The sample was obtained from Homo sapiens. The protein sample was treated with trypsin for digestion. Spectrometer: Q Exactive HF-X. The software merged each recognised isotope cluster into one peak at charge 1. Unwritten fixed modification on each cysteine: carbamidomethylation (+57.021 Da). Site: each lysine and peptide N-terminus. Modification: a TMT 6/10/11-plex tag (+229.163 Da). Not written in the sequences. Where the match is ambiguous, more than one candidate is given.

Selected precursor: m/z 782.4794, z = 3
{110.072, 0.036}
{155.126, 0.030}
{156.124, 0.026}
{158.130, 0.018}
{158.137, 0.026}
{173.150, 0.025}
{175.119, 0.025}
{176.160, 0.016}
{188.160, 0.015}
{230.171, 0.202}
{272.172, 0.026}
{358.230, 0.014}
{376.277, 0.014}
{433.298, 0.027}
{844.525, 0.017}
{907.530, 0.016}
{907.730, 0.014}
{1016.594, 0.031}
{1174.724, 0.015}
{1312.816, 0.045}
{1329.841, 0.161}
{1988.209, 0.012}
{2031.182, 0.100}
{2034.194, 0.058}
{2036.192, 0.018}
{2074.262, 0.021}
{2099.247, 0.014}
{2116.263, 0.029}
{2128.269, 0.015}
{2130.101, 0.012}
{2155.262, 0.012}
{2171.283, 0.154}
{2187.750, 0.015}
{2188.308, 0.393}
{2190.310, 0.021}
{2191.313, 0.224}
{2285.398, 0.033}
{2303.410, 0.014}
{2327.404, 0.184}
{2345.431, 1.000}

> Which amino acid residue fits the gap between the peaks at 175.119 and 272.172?
Peak-to-peak difference 97.053; matches proline (P), residue mass 97.053.

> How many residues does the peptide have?
The peptide has 11 residues.

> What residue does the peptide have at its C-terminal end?
R = arginine.

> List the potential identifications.
QKWDQKSQKPR
Probability: 99%

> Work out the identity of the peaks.
175.119 y1, 230.171 whole tag, 272.172 y2, 358.230 b1, 844.525 y5, 1016.594 b4, 1312.816 y7-NH3, 1329.841 y7, 1988.209 y10, 2074.262 b9, 2345.431 precursor

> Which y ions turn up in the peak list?
y1, y2, y5, y7 and y10.

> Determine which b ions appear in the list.
b1, b4 and b9.